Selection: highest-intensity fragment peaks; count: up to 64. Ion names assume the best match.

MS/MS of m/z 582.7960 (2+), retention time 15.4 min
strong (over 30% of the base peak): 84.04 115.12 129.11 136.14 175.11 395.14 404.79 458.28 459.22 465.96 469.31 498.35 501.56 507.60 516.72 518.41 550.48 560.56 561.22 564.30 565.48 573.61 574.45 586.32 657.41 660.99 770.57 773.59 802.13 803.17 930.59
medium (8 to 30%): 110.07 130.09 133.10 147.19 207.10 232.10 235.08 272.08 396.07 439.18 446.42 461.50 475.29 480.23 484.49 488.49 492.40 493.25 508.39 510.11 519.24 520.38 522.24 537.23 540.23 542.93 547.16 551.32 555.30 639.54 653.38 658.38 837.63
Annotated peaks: 175.11 [y1] | 232.10 [y2] | 458.28 [y4] | 586.32 [y5] | 657.41 [y6] | 770.57 [y7] | 930.59 [y8] | 465.96 [y8^2+] | 501.56 [y9^2+] | 235.08 [b2] | 395.14 [b3] | 207.10 [a2] | 480.23 [a4] | 573.61 [precursor-H2O^2+] | 459.22 [y4 M+1] | 658.38 [y6 M+1]
Match: YAC(cam)LAKPEGR
ID confidence: almost certain
Close rivals: -
Modified residues: carbamidomethylation on C3
Formula: C50H81N15O15S
Theoretical neutral mass: 1163.5757 Da
Error: +1.5 ppm
Explained intensity: 34%
Bonds covered: 8 of 9
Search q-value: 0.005
Precursor neutral mass: 1163.577 Da
Stretches of unproven order: P7-E8

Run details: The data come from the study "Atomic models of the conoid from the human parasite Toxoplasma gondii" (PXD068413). Species sampled: Toxoplasma gondii. Digestion enzyme: trypsin. MS instrument: Orbitrap Eclipse. Expect fragment mass errors of up to 0.5 m/z.